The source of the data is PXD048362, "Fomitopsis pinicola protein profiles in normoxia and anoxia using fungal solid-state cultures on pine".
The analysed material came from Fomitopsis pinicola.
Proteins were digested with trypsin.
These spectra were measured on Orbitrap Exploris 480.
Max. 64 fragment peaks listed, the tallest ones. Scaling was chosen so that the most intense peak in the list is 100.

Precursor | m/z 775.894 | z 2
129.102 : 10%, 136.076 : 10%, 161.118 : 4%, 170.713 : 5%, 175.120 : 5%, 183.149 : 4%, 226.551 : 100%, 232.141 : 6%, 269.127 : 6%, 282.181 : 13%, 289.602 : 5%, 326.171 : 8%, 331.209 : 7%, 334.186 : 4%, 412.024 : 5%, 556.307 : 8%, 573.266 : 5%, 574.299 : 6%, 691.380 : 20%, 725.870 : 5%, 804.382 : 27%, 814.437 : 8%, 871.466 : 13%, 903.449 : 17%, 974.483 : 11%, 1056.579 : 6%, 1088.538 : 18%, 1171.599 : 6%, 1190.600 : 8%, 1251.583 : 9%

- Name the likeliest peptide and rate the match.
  {"VSLYNAVTEQDVGR": 0.99}

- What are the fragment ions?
  m/z 136.076: immonium Y
m/z 175.120: y1
m/z 232.141: y2
m/z 282.181: b3-H2O
m/z 331.209: y3
m/z 574.299: y5
m/z 804.382: y7
m/z 903.449: y8
m/z 974.483: y9
m/z 1088.538: y10
m/z 1251.583: y11

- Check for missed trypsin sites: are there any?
  No missed cleavages.

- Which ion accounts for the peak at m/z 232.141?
  At m/z 232.141: y2, corresponding to the last 2 residues (GR), charge 1+.